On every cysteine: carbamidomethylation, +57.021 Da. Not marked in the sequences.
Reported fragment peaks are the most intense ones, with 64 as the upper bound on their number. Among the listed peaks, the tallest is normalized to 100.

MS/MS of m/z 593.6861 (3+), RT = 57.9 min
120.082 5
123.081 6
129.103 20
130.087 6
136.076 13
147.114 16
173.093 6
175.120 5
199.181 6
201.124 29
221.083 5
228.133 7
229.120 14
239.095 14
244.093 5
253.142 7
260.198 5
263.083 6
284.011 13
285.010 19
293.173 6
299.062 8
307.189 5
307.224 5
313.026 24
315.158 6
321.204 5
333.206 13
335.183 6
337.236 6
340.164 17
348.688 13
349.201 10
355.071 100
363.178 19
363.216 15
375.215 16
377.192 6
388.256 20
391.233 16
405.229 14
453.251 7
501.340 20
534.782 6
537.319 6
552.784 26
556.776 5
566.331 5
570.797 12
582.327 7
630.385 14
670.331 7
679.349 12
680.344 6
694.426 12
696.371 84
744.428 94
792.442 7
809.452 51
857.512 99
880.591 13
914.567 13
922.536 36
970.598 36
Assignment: DLKPQNLLINELGAIK (99%)
Modified residues: none
Elemental formula: C80H139N21O24
Species: Homo sapiens
Precursor neutral mass: 1778.036 Da
Fragment annotation:
| m/z | ion |
|---|---|
| 129.10 | y1-H2O |
| 130.09 | y1-NH3 |
| 147.11 | y1 |
| 201.12 | a2 |
| 228.13 | int. NL |
| 229.12 | b2 |
| 244.09 | int. NE |
| 260.20 | y2 |
| 340.16 | int. PQN |
| 348.69 | b6++ |
| 388.26 | y4 |
| 405.23 | b7++ |
| 453.25 | int. PQNL |
| 501.34 | y5 |
| 566.33 | b10-H2O++ |
| 582.33 | b5 |
| 630.39 | y6 |
| 679.35 | b6-NH3 |
| 696.37 | b6 |
| 744.43 | y7 |
| 809.45 | b7 |
| 857.51 | y8 |
| 922.54 | b8 |
| 970.60 | y9 |

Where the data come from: Biological source: Homo sapiens. Protein cleavage by trypsin. Fragmentation | HCD.